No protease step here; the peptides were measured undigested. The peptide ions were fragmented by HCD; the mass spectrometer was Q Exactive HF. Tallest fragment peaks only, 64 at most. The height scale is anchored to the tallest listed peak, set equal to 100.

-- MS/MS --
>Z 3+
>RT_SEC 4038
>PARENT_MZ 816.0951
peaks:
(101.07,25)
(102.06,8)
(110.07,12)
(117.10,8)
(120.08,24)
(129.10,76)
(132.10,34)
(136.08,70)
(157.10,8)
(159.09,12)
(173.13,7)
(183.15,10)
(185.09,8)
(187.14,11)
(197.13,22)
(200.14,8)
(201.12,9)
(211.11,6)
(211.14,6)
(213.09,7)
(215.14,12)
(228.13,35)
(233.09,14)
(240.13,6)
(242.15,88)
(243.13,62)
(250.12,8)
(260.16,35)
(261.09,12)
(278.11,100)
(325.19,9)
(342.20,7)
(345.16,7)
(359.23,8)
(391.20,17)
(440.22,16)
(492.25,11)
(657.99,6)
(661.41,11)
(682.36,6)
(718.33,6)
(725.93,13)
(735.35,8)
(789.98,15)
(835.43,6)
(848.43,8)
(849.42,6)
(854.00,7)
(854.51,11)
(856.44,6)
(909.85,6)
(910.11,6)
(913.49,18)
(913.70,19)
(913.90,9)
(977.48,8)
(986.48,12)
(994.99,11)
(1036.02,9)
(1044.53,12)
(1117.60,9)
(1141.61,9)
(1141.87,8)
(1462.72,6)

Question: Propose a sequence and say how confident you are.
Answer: YNITGWLEKNKDPLNDSVVQL (0.99)

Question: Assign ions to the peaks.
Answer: {"b2": 278.11, "y2-H2O": 242.15, "Y immonium": 136.08, "y2-NH3": 243.13, "y2": 260.16, "internal NI": 228.13, "y1": 132.10, "Q immonium": 101.07, "internal IT-H2O": 197.13, "b3": 391.20, "internal DPLN": 440.22, "W immonium": 159.09, "b18++": 1044.53, "b2-NH3": 261.09, "internal IT": 215.14, "b17-NH3++": 986.48, "b4": 492.25, "internal IT-CO": 187.14, "b17++": 994.99, "internal PL-CO": 183.15, "b18-NH3++": 1036.02, "internal PLN": 325.19, "E immonium": 102.06, "y3": 359.23, "b7": 848.43, "internal NI-CO": 200.14, "b6": 735.35, "internal DP-CO": 185.09, "a2": 250.12, "y3-NH3": 342.20, "internal DP": 213.09, "internal TGW": 345.16, "b12": 1462.72, "internal PL": 211.14, "b6-NH3": 718.33}

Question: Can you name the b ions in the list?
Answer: b2, b3, b4, b6, b7, b12, b17 and b18.

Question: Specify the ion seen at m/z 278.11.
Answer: Ion: b2. m/z: 278.11. Corresponds to the first 2 residues (YN), charge 1+.

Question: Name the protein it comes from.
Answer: Fast skeletal muscle myosin heavy chain isoform 2 (G0YU49), residues 590 to 610; the same sequence is also encoded elsewhere (other genes: 3).